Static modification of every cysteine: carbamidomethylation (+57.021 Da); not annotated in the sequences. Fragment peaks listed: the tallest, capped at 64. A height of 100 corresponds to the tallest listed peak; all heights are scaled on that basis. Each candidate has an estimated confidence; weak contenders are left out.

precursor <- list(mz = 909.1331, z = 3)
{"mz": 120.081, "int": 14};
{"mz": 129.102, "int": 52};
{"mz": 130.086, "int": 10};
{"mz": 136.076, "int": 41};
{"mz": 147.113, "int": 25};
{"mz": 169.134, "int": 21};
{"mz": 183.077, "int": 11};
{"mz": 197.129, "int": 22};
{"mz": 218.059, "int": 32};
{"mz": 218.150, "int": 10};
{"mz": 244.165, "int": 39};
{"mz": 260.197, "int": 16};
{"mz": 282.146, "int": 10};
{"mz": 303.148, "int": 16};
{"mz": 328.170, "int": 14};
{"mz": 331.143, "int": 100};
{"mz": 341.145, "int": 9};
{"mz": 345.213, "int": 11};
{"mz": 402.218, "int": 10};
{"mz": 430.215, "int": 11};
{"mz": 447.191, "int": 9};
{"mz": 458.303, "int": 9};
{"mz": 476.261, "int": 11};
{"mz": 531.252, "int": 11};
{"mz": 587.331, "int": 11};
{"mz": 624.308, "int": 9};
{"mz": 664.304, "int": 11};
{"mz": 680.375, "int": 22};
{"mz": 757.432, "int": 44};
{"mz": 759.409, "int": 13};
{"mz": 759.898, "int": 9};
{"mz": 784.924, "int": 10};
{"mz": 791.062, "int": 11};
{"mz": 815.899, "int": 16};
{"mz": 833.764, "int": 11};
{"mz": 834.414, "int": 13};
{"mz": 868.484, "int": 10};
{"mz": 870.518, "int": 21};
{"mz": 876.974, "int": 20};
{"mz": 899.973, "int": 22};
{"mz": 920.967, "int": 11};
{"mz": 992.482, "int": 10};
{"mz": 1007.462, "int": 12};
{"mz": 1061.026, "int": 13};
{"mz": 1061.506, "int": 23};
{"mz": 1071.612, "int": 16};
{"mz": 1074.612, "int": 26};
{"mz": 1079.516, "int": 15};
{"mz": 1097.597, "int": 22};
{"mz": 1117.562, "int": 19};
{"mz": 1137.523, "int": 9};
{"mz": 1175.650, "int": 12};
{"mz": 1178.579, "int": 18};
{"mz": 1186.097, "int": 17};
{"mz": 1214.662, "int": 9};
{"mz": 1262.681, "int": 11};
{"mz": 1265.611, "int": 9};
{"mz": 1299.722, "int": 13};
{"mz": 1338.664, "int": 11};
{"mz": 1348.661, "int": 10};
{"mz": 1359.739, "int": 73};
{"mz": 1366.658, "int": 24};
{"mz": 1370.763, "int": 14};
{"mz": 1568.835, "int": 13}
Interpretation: YTAGRDGISASVSTPSTGFLGLQLNGR
Match confidence: 0.99
PTMs: none
Chemical formula: C117H189N35O40
Intensity explained: 38%
Backbone bonds with an ion: 13 of 26
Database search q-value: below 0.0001
Protein's organism: Dicentrarchus labrax
Neutral mass: 2724.377 Da
Peaks accounted for: 120.08 immonium F, 136.08 immonium Y, 531.25 b11-18^2, 587.33 y5, 624.31 b13-18^2, 664.30 b6, 680.38 y13^2, 757.43 y7, 834.41 b8, 870.52 y8, 992.48 b10, 1061.03 b22-18^2, 1061.51 b11-18, 1074.61 y10, 1079.52 b11, 1175.65 y11, 1178.58 b12, 1262.68 y12, 1265.61 b13, 1338.66 a14, 1348.66 b14-18, 1359.74 y13, 1366.66 b14

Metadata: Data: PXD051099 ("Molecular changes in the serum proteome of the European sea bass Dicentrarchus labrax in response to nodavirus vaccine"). Species sampled: Dicentrarchus labrax. Digestion of the proteins employed trypsin. MS instrument: Orbitrap Exploris 480.